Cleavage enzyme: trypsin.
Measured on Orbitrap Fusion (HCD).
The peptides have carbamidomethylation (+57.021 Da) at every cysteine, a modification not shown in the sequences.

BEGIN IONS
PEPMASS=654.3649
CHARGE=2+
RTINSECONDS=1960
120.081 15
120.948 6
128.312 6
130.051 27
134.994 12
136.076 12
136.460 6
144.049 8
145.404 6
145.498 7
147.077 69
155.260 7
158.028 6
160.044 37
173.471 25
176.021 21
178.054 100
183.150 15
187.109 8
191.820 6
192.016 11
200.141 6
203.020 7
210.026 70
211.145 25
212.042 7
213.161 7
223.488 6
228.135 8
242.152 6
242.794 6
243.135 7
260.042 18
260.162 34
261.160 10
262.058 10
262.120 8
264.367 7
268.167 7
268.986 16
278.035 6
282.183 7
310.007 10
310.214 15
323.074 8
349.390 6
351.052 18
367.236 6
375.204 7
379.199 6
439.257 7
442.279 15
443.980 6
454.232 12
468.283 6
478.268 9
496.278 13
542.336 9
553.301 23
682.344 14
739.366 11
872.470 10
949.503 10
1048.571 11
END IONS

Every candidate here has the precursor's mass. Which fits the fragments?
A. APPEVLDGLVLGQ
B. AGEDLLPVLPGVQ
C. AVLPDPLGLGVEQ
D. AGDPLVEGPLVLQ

Candidate D. Totals of matched b and y ions: 1 for A, 1 for B, 2 for C and 8 for D.

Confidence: 99%
What each peak is: 130.051 [y1-NH3], 147.077 [y1], 242.152 [y2-H2O], 243.135 [y2-NH3], 260.162 [y2], 268.167 [int. GPL], 310.214 [int. PLV], 367.236 [int. GPLV], 439.257 [int. PLVE], 454.232 [b5], 496.278 [int. PLVEG], 553.301 [b6], 682.344 [b7], 739.366 [b8], 949.503 [b10], 1048.571 [b11]